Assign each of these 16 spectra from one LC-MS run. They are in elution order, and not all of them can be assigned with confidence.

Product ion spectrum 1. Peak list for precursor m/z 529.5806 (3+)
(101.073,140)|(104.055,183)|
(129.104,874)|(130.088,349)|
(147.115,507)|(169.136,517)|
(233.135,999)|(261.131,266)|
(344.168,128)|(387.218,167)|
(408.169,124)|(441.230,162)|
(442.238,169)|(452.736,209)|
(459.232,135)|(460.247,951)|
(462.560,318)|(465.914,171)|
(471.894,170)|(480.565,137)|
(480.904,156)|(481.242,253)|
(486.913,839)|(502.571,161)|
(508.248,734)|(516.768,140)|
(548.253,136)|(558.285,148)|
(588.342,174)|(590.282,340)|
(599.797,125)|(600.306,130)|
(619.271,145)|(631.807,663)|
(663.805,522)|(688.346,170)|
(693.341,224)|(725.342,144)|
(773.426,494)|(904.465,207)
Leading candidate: M[Oxidation]LMM[Dioxidation]QMGQKPSEK
Chance of being right: 0.50
Alternatives: M[Oxidation]LM[Dioxidation]MQMGQKPSEK [0.30]; MLM[Dioxidation]M[Oxidation]QMGQKPSEK [0.05]
The peaks do not settle the modification site.
Interpreted peaks for the first candidate: Imm-Q = 101.073, Imm-M = 104.055, y1-H2O = 129.104, y1-NH3 = 130.088, y1 = 147.115, a2 = 233.135, b2 = 261.131, y7++ = 387.218, int. LMM[Dioxidation] = 408.169, y4-H2O = 442.238, y8++ = 452.736, y4 = 460.247, y12+++ = 480.565, y12+++ iso1 = 480.904, y12+++ iso2 = 481.242, prec-CH4SO+++ = 508.248, y9++ = 516.768, y5 = 588.342, y11++ = 663.805, y7 = 773.426, y8 = 904.465

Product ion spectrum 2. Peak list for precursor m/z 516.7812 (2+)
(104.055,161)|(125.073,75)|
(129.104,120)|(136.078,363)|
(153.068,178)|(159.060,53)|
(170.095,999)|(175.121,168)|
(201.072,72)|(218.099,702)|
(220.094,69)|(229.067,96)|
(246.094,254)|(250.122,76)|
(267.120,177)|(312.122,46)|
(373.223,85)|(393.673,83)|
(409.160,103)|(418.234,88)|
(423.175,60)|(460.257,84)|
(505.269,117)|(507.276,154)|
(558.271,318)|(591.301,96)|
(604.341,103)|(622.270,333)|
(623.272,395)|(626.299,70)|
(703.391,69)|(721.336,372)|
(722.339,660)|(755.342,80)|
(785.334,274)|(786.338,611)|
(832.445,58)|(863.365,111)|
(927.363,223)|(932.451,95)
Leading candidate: QAEVVSPSSK with an M+1 precursor
Chance of being right: 0.85
Modified residues: none; Formula: C43H74N12O17; Calculated mass: 1030.5295 Da; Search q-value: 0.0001
Interpreted peaks: y1-H2O = 129.104, b3-NH3 = 312.122, y4 = 418.234, y5 = 505.269, prec-H2O++ = 507.276, y6 = 604.341, y7 = 703.391, y8 = 832.445

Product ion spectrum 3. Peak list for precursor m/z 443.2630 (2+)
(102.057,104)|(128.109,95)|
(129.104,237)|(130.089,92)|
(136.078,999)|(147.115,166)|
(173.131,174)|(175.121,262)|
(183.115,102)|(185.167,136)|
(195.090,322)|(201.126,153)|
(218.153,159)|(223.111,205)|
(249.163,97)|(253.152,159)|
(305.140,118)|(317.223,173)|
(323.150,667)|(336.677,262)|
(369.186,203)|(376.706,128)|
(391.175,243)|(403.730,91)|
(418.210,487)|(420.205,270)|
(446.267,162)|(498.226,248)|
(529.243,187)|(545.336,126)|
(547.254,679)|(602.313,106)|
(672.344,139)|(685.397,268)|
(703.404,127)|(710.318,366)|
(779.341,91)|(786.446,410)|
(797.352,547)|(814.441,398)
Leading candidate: VT[Dehydrated]GTVEVAK
Chance of being right: 0.45
Alternatives: VTGT[Dehydrated]VEVAK [0.40]
The peaks do not settle the modification site.
Interpreted peaks for the first candidate: Imm-E = 102.057, y1-H2O = 129.104, y1-NH3 = 130.089, y1 = 147.115, b2 = 183.115, y2-NH3 = 201.126, y2 = 218.153, y3 = 317.223, y4 = 446.267, y5 = 545.336, y7-H2O = 685.397, y7 = 703.404, y8 = 786.446

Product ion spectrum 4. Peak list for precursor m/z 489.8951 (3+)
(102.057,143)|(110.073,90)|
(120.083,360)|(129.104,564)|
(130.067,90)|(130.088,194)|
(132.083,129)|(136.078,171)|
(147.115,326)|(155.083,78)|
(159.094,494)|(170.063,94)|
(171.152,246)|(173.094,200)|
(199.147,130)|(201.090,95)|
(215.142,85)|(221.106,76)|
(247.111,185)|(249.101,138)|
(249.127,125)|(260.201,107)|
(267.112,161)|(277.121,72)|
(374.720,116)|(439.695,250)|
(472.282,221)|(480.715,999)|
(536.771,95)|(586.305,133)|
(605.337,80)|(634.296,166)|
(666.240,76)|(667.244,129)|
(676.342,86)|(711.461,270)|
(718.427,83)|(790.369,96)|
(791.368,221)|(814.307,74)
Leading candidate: AEFEEVEKDEDK
Chance of being right: 0.40
Interpreted peaks: Imm-F = 120.083, y1-NH3 = 130.088, y1 = 147.115, a2 = 173.094, b2 = 201.090, y5 = 634.296

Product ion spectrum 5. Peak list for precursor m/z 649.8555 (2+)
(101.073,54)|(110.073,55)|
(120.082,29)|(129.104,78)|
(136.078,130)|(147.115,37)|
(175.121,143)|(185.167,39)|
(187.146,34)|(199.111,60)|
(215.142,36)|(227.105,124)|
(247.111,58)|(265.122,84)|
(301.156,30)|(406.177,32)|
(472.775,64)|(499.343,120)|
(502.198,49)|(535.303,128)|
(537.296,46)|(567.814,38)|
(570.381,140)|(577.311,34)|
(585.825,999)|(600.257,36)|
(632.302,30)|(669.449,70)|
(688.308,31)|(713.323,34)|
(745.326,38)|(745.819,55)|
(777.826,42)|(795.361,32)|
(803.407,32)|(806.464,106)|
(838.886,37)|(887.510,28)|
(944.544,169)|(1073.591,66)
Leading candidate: GAPEGW[Dioxidation]VAPVKR
Chance of being right: 0.90
Modified residues: dioxidation on W6; Formula: C58H91N17O17; Calculated mass: 1297.6779 Da; Precursor mass error: +14.3 ppm; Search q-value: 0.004
Interpreted peaks: a2 = 101.073, y1 = 175.121, int. PE-CO = 199.111, int. PE = 227.105, y8++ = 472.775, y4 = 499.343, int. PEGW[Dioxidation] = 502.198, y9++ = 537.296, y5 = 570.381, y10-NH3++ = 577.311, y10++ = 585.825, y6 = 669.449, y8 = 944.544, y9 = 1073.591

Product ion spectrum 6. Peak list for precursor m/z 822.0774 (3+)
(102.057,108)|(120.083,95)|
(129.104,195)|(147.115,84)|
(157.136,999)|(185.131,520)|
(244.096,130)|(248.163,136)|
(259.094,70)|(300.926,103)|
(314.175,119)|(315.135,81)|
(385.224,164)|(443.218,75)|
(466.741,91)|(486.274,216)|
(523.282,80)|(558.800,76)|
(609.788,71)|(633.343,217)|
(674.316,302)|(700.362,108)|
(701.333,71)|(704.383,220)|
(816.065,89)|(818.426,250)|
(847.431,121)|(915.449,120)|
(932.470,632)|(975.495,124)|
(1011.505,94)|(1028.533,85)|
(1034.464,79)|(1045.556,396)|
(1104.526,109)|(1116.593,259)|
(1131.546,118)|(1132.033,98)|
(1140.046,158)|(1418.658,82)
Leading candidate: AIEEKEFQENEALNNAFTHTK with an M+1 precursor
Chance of being right: 0.99
Modified residues: none; Formula: C107H163N29O38; Calculated mass: 2462.1714 Da; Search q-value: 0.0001
Interpreted peaks: Imm-E = 102.057, Imm-F = 120.083, y1-H2O = 129.104, y1 = 147.115, a2 = 157.136, b2 = 185.131, int. EN = 244.096, y2 = 248.163, int. EE = 259.094, b3 = 314.175, int. NEA = 315.135, y3 = 385.224, b4 = 443.218, y8++ = 466.741, y4 = 486.274, y9++ = 523.282, y10++ = 558.800, b10++ = 609.788, y5 = 633.343, b11++ = 674.316, b6 = 700.362, y6 = 704.383, prec-NH3+++ = 816.065, y7 = 818.426, b7 = 847.431, y8-NH3 = 915.449, y8 = 932.470, b8 = 975.495, y9-NH3 = 1028.533, y9 = 1045.556, b9 = 1104.526, y10 = 1116.593, y19++ = 1140.046, b12 = 1418.658

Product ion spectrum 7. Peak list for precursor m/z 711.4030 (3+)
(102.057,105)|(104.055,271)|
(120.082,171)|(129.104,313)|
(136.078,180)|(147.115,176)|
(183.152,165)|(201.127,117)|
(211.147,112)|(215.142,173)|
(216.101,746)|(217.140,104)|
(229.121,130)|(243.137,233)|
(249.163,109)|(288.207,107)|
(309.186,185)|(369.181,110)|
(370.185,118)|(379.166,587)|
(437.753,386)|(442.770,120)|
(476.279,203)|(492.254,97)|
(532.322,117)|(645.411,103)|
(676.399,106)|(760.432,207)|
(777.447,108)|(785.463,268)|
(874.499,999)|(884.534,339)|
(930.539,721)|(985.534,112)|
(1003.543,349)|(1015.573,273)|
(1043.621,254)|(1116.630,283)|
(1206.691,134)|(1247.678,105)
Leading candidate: SKVLTAANVMIEPTTVSLEK with an M+1 precursor
Chance of being right: 0.90
Modified residues: none; Formula: C93H163N23O31S; Calculated mass: 2130.1606 Da; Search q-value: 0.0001
Interpreted peaks: Imm-E = 102.057, Imm-M = 104.055, y1-H2O = 129.104, y1 = 147.115, int. TV = 201.127, int. LT = 215.142, int. IE = 243.137, y8++ = 437.753, b9++ = 442.770, y4 = 476.279, y6 = 676.399, y7 = 777.447, b8 = 785.463, y8 = 874.499, b9 = 884.534, y9-H2O = 985.534, y9 = 1003.543, b10 = 1015.573, y10 = 1116.630, y11 = 1247.678

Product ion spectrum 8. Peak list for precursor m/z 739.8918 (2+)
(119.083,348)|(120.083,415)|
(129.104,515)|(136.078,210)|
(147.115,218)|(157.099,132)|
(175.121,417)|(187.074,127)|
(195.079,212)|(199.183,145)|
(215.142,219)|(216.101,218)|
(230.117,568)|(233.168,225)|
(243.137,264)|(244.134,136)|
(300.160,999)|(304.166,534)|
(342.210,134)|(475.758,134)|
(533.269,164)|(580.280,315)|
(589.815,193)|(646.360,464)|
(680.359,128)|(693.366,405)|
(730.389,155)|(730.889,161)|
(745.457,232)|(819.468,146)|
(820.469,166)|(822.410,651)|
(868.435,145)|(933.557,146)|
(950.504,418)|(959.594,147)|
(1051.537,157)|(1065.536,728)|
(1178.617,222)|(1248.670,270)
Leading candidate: TQC[Carbamidomethyl]ETLSIVDLAK with an M+1 precursor
Chance of being right: 0.65
Interpreted peaks: y1-H2O = 129.104, y1 = 147.115, b2 = 230.117, y12-NH3++ = 680.359, prec-H2O++ = 730.389, prec-H2O++ iso1 = 730.889, y7 = 745.457, y9 = 959.594, y11 = 1248.670

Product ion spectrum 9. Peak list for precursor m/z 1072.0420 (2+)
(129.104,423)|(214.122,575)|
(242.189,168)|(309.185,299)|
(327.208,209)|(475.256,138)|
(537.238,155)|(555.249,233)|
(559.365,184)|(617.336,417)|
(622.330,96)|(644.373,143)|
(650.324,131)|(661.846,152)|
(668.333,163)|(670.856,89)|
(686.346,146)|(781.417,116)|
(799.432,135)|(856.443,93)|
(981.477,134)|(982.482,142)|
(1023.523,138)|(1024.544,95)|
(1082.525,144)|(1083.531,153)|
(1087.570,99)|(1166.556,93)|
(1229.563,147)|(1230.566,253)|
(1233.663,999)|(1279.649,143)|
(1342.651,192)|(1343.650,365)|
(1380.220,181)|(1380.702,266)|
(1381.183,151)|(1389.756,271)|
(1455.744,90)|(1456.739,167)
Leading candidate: EGIGDTLIIM[Oxidation]TGNSTFAEQK with an M+2 precursor
Chance of being right: 0.90
Modified residues: oxidation on M10; Formula: C91H149N23O34S; Calculated mass: 2140.0358 Da; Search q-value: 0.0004
Interpreted peaks: y1-H2O = 129.104, y4 = 475.256, b6-H2O = 555.249, y5 = 622.330, b7-H2O = 668.333, b7 = 686.346, b8-H2O = 781.417, b8 = 799.432, y9 = 981.477, y9 iso1 = 982.482, y10 = 1082.525, y10 iso1 = 1083.531, y11 = 1229.563, y11 iso1 = 1230.566, y12 = 1342.651, y12 iso1 = 1343.650, y13 = 1455.744, y13 iso1 = 1456.739

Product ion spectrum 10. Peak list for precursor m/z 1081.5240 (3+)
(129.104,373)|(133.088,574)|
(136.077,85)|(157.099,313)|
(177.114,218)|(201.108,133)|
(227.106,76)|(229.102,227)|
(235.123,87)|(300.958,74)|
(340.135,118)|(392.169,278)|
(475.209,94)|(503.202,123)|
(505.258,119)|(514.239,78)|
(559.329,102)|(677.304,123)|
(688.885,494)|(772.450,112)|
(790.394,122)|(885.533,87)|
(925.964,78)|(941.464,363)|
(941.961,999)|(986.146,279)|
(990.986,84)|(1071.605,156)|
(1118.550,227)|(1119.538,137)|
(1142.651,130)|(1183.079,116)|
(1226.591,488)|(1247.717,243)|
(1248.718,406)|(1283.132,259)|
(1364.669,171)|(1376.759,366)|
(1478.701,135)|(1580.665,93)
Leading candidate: GVEPMYLSEAGQETEEDPHAWLNVQNGIK with an M+1 precursor
Chance of being right: 0.90
Modified residues: none; Formula: C141H213N37O49S; Calculated mass: 3240.5034 Da; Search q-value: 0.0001
Interpreted peaks: a2 = 129.104, Imm-Y = 136.077, b2 = 157.099, int. PM-CO = 201.108, int. EP = 227.106, int. PM = 229.102, int. PH = 235.123, int. PMY = 392.169, int. PMYL = 505.258, b5 = 514.239, y5 = 559.329, b6 = 677.304, y12++ = 688.885, y7 = 772.450, b7 = 790.394, y8 = 885.533, y16++ = 925.964, y26+++ = 986.146, y9 = 1071.605, y20++ = 1118.550, y10 = 1142.651, y21++ = 1183.079, y22++ = 1226.591, y23++ = 1283.132, y24++ = 1364.669, y12 = 1376.759, y26++ = 1478.701

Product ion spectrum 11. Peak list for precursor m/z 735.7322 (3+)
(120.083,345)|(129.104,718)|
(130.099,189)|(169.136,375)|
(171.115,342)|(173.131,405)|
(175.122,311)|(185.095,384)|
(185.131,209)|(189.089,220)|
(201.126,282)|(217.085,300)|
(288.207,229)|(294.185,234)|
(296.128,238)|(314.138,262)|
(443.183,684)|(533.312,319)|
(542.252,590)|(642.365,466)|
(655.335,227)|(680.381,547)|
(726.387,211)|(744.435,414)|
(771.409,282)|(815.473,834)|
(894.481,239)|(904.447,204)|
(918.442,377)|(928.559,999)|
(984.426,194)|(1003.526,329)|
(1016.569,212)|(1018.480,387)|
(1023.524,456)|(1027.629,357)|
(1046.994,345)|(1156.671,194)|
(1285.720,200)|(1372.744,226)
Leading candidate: FKEDLAEAVIAVM[Oxidation]EPIQER with an M+1 precursor
Chance of being right: 0.85
Modified residues: oxidation on M13; Formula: C97H158N24O32S; Calculated mass: 2203.1195 Da; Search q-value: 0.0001
Interpreted peaks: Imm-F = 120.083, y1 = 175.122, y5 = 642.365, y6 = 771.409, b8 = 904.447, y7 = 918.442, b9 = 1003.526

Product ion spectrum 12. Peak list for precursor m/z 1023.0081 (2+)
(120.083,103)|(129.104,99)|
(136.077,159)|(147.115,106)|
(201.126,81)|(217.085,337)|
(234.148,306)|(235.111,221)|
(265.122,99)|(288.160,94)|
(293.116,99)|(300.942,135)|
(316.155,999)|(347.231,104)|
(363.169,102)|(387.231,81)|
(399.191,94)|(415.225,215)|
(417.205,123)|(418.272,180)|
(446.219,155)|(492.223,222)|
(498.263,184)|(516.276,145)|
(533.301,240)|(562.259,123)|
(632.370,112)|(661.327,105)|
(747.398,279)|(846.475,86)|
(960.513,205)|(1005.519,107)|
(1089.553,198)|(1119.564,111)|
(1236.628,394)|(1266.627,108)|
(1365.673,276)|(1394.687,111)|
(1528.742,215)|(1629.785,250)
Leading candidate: TDVVTYEFENVDVDAISK with an M+1 precursor
Chance of being right: 0.99
Modified residues: none; Formula: C90H138N20O34; Calculated mass: 2042.9684 Da; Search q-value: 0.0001
Interpreted peaks: Imm-F = 120.083, y1-H2O = 129.104, Imm-Y = 136.077, y1 = 147.115, int. VT = 201.126, b2 = 217.085, y2 = 234.148, int. TY = 265.122, a3 = 288.160, int. YE = 293.116, b3 = 316.155, y3 = 347.231, a4 = 387.231, b4 = 415.225, y4 = 418.272, b5-H2O = 498.263, b5 = 516.276, y5 = 533.301, y6 = 632.370, b6-H2O = 661.327, y7 = 747.398, y8 = 846.475, y9 = 960.513, y10 = 1089.553, y11 = 1236.628, y12 = 1365.673, y13 = 1528.742, y14 = 1629.785

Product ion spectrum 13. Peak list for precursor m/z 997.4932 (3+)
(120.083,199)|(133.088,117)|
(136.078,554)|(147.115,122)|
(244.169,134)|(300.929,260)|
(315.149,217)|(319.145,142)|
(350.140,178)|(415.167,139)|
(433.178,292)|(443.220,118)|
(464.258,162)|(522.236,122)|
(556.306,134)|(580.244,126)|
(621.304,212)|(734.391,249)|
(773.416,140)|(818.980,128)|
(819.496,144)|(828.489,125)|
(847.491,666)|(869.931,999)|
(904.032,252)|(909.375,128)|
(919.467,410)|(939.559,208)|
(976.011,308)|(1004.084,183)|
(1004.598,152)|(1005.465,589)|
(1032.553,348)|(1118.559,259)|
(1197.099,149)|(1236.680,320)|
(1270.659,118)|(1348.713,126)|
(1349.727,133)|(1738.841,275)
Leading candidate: EGYTFDDVLLVPAESHVLPN[Deamidated]DVDMSVK
Chance of being right: 0.85
Modified residues: deamidation on N20; Formula: C133H204N30O46S; Calculated mass: 2989.4267 Da; Precursor mass error: +10.4 ppm; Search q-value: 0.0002
Interpreted peaks: Imm-F = 120.083, Imm-Y = 136.078, y1 = 147.115, b3 = 350.140, b4-H2O = 433.178, int. DDVL = 443.220, y4 = 464.258, int. PAESH = 522.236, b5-H2O = 580.244, int. PAESHV = 621.304, y16++ = 869.931, b8-H2O = 909.375, y17++ = 919.467, y18++ = 976.011, y9 = 1005.465, y19++ = 1032.553, y10 = 1118.559, y23++ = 1270.659, y16 = 1738.841

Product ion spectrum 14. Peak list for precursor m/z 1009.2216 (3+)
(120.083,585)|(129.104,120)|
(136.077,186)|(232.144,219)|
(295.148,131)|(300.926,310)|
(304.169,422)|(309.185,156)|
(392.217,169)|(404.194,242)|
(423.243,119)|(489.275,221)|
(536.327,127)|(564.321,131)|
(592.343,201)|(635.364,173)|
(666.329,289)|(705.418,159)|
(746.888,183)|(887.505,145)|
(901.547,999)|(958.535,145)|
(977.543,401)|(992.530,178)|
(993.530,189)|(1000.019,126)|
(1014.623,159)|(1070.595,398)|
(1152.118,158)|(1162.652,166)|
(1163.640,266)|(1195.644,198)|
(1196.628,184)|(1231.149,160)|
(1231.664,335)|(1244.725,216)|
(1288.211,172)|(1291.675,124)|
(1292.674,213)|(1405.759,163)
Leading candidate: GVFFLASYPDEKGALNATELPVLSITGSK with an M+1 precursor
Chance of being right: 0.90
Modified residues: none; Formula: C139H218N32O43; Calculated mass: 3023.5856 Da; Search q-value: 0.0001
Interpreted peaks: Imm-F = 120.083, a2 = 129.104, Imm-Y = 136.077, int. FF = 295.148, b3 = 304.169, y4 = 392.217, a5 = 536.327, b5 = 564.321, y6 = 592.343, b6 = 635.364, y7 = 705.418, y9 = 901.547, y10 = 1014.623, y21++ = 1070.595, y22++ = 1152.118, y23++ = 1195.644, y24++ = 1231.149, y12 = 1244.725

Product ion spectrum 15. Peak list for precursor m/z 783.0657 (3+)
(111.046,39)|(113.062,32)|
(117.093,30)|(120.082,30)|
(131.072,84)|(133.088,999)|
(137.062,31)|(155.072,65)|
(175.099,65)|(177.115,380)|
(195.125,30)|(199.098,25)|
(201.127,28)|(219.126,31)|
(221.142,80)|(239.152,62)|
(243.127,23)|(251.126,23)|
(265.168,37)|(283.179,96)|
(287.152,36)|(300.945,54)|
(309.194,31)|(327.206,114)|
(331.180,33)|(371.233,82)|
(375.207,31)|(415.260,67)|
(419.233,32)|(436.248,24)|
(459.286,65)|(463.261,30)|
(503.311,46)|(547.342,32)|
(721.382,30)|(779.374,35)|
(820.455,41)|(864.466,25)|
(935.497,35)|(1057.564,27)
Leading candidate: GHNLEEVLANM[Oxidation]GMIVEGVSTTK with an M+2 precursor
Chance of being right: 0.25
Alternatives: GHNLEEVLANMGM[Oxidation]IVEGVSTTK with an M+2 precursor [0.25]
The peaks do not settle the modification site.
Interpreted peaks for the first candidate: y4 = 436.248, y7 = 721.382, b7 = 779.374, y8 = 820.455

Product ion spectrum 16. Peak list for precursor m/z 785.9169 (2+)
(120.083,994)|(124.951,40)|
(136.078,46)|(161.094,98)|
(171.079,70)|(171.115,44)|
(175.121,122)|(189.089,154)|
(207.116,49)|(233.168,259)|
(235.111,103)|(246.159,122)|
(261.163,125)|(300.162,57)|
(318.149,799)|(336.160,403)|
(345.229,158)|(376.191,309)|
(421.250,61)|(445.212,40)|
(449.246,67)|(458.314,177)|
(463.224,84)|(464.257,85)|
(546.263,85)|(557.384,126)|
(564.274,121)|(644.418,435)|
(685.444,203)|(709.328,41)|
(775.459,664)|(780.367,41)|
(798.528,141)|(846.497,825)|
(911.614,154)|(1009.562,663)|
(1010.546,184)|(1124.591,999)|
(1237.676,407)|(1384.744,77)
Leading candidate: no reliable match

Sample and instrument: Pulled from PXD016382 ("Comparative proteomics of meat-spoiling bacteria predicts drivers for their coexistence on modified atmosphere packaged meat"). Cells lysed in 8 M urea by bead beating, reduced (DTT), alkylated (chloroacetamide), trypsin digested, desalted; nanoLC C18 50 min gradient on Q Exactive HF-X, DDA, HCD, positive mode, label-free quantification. Recorded for this sample: material: bacterial cells; medium: meat simulation medium; time: exponential growth phase. The proteins were cleaved with trypsin. Instrument: Q Exactive HF-X (fragmentation by HCD).